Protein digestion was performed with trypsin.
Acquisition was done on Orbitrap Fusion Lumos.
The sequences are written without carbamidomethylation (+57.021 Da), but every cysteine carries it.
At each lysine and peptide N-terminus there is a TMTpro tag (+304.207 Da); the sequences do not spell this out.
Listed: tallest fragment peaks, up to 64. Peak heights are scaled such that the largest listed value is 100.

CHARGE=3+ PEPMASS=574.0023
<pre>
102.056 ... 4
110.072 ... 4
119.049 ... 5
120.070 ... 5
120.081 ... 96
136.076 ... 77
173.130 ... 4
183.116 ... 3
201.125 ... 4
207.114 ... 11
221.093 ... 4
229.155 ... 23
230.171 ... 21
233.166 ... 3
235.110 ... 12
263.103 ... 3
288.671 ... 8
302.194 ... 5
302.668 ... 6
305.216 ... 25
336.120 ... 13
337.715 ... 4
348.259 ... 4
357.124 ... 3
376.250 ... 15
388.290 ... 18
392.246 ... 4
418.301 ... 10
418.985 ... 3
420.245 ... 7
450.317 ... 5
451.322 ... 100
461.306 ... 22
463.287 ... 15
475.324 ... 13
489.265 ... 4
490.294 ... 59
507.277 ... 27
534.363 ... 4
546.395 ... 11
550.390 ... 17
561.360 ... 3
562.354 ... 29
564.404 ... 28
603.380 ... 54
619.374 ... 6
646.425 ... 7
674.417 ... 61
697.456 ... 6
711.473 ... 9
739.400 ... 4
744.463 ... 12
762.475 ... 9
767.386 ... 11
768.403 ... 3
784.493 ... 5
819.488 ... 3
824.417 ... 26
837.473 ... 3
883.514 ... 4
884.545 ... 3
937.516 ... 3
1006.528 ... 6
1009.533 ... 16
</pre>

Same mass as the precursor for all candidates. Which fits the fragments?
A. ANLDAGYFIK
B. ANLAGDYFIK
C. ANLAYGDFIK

ANLAYGDFIK, candidate C.

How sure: 99%
Peaks accounted for: 451.322 -> y1; 120.081 -> imm(F); 136.076 -> imm(Y); 674.417 -> b4; 490.294 -> b2; 603.380 -> b3; 564.404 -> y2; 305.216 -> tag ion; 1009.533 -> b7; 376.250 -> b1; 336.120 -> internal YGD; 235.110 -> internal AY; 207.114 -> internal AY-28; 546.395 -> y2-18; 711.473 -> y3; 646.425 -> a4; 221.093 -> internal YG; 883.514 -> y5; 348.259 -> a1; 837.473 -> b5; 263.103 -> internal DF